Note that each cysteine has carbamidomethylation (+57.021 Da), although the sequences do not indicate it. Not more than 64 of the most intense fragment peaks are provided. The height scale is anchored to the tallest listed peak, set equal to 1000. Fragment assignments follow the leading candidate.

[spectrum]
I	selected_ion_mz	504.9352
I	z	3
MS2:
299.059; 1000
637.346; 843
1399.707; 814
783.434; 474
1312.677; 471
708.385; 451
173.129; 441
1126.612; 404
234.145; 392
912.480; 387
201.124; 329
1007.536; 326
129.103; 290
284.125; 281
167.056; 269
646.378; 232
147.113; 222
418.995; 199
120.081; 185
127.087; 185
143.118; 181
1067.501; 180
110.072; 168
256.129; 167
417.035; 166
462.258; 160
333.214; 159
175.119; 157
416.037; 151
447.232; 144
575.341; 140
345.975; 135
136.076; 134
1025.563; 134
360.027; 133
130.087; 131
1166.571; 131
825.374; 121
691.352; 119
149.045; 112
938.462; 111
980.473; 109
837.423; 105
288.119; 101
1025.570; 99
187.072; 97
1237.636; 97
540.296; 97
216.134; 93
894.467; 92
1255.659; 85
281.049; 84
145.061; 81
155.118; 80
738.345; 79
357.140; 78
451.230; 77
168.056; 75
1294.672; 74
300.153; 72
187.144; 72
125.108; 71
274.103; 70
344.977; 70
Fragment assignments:
y1 +K: 147.113
y2 +S: 234.145
y3 +V: 333.214
y4 +E: 462.258
y5 +I: 575.341
y6 +A: 646.378
y7 +H: 783.434
y8 +E: 912.480
y9 +L: 1025.563
y10 +T: 1126.612
y11 +E: 1255.659
y12 +G: 1312.677
y13 +S: 1399.707
b2 +LS: 201.124
b9: 938.462
y1-H2O: 129.103
y1-NH3: 130.087
y2-H2O: 216.134
y8-H2O: 894.467
y11-H2O: 1237.636
y12-H2O: 1294.672
y13-H2O²⁺: 691.352
a2: 173.129
internal-SG: 145.061
internal-GE: 187.072
internal-SGE: 274.103
internal-GET: 288.119
internal-LEHA: 451.230
imm H: 110.072
Proposed peptides:
1. LSGETLEHAIEVSK (99%)
Molecular formula: C65H109N17O24
Theoretical neutral mass: 1511.7831 Da
Precursor mass error: +0.4 ppm
Backbone bonds with an ion: 13 of 13
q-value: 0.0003
Precursor neutral mass: 1511.784 Da
Residues whose order the peaks leave open: none

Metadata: In terms of species, the sample is from Enterobacter cloacae. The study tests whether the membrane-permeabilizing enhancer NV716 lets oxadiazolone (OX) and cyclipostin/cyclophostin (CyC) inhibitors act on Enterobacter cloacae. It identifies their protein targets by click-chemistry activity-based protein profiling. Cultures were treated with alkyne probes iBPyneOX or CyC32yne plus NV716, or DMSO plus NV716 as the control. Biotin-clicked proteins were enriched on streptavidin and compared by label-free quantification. The sample: strain: ATCC 23355; material: cell lysate; extract: streptavidin enrichment of click-labelled proteins. Digestion: trypsin. The experiment used Q Exactive Plus as its mass spectrometer. Multiply charged fragments may be listed at their singly charged m/z, since the data were charge-deconvoluted.